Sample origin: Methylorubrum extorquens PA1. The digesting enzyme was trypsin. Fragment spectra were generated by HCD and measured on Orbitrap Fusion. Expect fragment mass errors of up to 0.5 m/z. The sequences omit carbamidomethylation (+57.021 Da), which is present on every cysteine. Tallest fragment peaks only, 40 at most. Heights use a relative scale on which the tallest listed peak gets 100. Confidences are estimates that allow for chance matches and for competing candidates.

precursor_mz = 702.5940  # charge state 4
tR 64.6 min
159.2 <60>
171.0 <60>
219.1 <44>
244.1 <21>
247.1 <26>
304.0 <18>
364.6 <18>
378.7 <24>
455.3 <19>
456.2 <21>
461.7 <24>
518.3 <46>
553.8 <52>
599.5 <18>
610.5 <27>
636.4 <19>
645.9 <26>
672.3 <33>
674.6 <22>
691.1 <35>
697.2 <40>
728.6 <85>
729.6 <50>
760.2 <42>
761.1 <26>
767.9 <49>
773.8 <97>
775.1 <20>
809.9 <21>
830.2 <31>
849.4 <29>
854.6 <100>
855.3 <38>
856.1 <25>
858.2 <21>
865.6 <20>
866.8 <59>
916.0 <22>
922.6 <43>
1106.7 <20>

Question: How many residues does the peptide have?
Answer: 28 amino acid residues.

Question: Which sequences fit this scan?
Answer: DMGWDDEKVNVNGGAIAIGHPIGASGAR [very strong]

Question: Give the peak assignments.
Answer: {"y26 3+": 854.6, "y24 3+": 773.8, "y8": 728.6, "immonium W": 159.2, "y19 2+": 866.8, "y8 isotope": 729.6, "y6": 518.3, "a2": 219.1, "y10": 922.6, "y17 2+": 760.2, "y22 3+": 697.2, "b7": 849.4, "y13 2+": 610.5, "b2": 247.1, "y20 2+": 916.0, "y15 2+": 674.6, "y18 2+": 809.9, "y12": 1106.7, "y9": 865.6, "b3": 304.0}

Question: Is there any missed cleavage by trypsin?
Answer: 1 left uncut: after K8.

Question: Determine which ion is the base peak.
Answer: What appears at m/z 854.6 is y26 3+, namely the last 26 residues (GWDDEKVNVNGGAIAIGHPIGASGAR), charge 3+.

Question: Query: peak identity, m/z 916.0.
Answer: The ion at m/z 916.0 is y20 2+, corresponding to the last 20 residues (VNVNGGAIAIGHPIGASGAR), charge 2+.